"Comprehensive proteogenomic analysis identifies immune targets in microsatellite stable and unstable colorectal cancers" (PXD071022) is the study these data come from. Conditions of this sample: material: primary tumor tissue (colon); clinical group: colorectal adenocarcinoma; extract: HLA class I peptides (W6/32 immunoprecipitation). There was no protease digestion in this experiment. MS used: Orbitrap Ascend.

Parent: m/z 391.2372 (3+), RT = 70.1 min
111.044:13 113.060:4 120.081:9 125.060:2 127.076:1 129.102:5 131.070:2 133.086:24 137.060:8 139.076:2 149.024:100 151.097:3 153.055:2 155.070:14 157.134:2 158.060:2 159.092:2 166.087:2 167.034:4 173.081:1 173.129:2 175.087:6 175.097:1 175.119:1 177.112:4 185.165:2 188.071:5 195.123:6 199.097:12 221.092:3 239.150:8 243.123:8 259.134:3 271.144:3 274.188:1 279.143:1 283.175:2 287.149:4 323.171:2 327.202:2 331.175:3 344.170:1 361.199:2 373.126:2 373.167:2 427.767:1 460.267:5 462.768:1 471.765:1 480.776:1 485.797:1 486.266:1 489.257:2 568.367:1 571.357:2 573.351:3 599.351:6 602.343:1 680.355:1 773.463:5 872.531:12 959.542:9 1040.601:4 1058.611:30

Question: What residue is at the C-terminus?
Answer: Tryptophan [W].

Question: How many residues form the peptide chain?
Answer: Its length is 9 residues.

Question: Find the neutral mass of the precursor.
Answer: 1170.690 Da [(m/z − 1.00728) × 3].

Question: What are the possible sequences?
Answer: LVRTEIVRW (99%)

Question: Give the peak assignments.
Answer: 159.09 = immonium W | 185.17 = a2 | 344.17 = y2-NH3 | 361.20 = y2 | 460.27 = y3 | 471.77 = y7-NH3++ | 571.36 = a5 | 573.35 = y4 | 599.35 = b5 | 959.54 = y7 | 1040.60 = y8-H2O | 1058.61 = y8

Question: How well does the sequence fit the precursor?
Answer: The theoretical m/z is 391.2364, which gives an error of +2.1 ppm.